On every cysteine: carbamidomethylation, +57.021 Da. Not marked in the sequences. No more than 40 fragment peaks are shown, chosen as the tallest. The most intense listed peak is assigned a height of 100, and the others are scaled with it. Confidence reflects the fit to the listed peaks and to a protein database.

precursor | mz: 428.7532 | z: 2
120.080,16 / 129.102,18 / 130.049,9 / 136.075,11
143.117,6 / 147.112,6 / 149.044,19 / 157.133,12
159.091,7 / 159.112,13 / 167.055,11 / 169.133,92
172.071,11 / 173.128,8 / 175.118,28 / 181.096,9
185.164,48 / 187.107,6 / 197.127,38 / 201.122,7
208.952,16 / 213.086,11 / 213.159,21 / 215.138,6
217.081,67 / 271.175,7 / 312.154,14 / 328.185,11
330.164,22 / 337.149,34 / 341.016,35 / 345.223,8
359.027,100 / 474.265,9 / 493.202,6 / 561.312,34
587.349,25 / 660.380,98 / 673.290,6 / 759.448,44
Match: PVVSWLR, probability 95%
Calculated mass: 855.4967 Da
Error: -5.6 ppm
Intensity explained: 36%
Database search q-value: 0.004
Protein match: Striated muscle-specific serine/threonine-protein kinase (Speg, Q62407)
Position in protein: 903-909
Order not fixed by the main ion series: S4-L6
Fragment ions: y1 (175.118), y4 (561.312), y5 (660.380), y6 (759.448), b2 (197.127), y2-NH3 (271.175), a2 (169.133), immonium W (159.091)

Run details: The analysed material came from Mus musculus. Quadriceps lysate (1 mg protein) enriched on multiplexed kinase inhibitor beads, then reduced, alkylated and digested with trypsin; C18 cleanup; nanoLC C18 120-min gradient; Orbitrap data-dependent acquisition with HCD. Digestion of the proteins employed trypsin. The instrument was Q Exactive HF, and the fragmentation method was HCD.